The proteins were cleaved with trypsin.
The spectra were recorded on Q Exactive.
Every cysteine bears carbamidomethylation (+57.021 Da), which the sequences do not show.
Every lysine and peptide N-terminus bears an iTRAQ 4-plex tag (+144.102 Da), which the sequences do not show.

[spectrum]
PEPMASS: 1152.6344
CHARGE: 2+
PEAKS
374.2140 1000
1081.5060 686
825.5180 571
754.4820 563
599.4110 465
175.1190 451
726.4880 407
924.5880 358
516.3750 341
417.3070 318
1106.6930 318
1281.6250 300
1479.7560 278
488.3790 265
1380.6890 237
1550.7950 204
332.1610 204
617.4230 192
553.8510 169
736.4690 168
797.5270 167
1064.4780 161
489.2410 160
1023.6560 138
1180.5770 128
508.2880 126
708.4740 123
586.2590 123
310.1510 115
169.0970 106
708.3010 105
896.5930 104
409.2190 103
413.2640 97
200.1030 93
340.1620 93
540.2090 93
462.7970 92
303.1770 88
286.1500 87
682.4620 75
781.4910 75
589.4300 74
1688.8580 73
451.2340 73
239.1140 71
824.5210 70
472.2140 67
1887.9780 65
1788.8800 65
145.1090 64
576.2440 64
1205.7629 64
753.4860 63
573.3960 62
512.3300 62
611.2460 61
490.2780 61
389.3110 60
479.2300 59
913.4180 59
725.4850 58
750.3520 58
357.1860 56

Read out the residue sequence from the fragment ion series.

The precursor's neutral mass is 2303.254 Da, given m/z 1152.6344 and charge 2+.

y series (read from the C-terminus; start 19.018, water plus a proton):
y1 175.1190: +156.1012 = R
y2 303.1770: +128.0580 = Q
y3 374.2140: +71.0370 = A
y4 489.2410: +115.0270 = D
y6 750.3520: +261.1110 = a gap (could be F + N, in either order)
y7 913.4180: +163.0660 = Y
y9 1081.5060: +168.0880 = a gap (could be A + P, in either order)
y10 1180.5770: +99.0710 = V
y11 1281.6250: +101.0480 = T
y12 1380.6890: +99.0640 = V
y13 1479.7560: +99.0670 = V
y14 1550.7950: +71.0390 = A
y ion 1887.9780: +337.1830 = residues left unassigned
The gap from the last y ion to the whole peptide (MH+) is 416.28, which corresponds to K(+144.10) with the terminal +144.10

Beginning at a proton (1.007), read the b ions from the N-terminus:
b1 417.3070: +416.2997 = K(+144.10) with the terminal +144.10
b2 516.3750: +99.0680 = V
b3 617.4230: +101.0480 = T
b4 754.4820: +137.0590 = H
b5 825.5180: +71.0360 = A
b6 924.5880: +99.0700 = V
b7 1023.6560: +99.0680 = V

These singly charged ions give only part of the sequence: KVTHAVVTV<168.0880>Y<261.1110>DAQR.

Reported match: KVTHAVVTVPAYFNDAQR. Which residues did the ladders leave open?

168.0880 Da is PA, whose residues add up to 168.090.
261.1110 Da is FN, whose residues add up to 261.111.
The peptide's calculated mass is 2303.263 Da.

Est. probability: 99%
Peak assignments: intact tag = 145.1090, internal PA = 169.0970, y1 = 175.1190, internal AQ = 200.1030, internal TH = 239.1140, y2-NH3 = 286.1500, y2 = 303.1770, internal THA = 310.1510, internal PAY = 332.1610, y3-NH3 = 357.1860, y3 = 374.2140, a1 = 389.3110, internal VTHA = 409.2190, b1 = 417.3070, y4-NH3 = 472.2140, internal PAYF = 479.2300, a2 = 488.3790, y4 = 489.2410, b2 = 516.3750, internal YFND = 540.2090, y5-NH3 = 586.2590, a3 = 589.4300, b3-H2O = 599.4110, b3 = 617.4230, internal PAYFND = 708.3010, a4 = 726.4880, b4-H2O = 736.4690, y6 = 750.3520, b4 = 754.4820, a5 = 797.5270, b5 = 825.5180, a6 = 896.5930, y7 = 913.4180, b6 = 924.5880, b7 = 1023.6560, y9-NH3 = 1064.4780, y9 = 1081.5060, b8-H2O = 1106.6930, y10 = 1180.5770, b9-H2O = 1205.7629, y11 = 1281.6250, y12 = 1380.6890, y13 = 1479.7560, y14 = 1550.7950, y17 = 1887.9780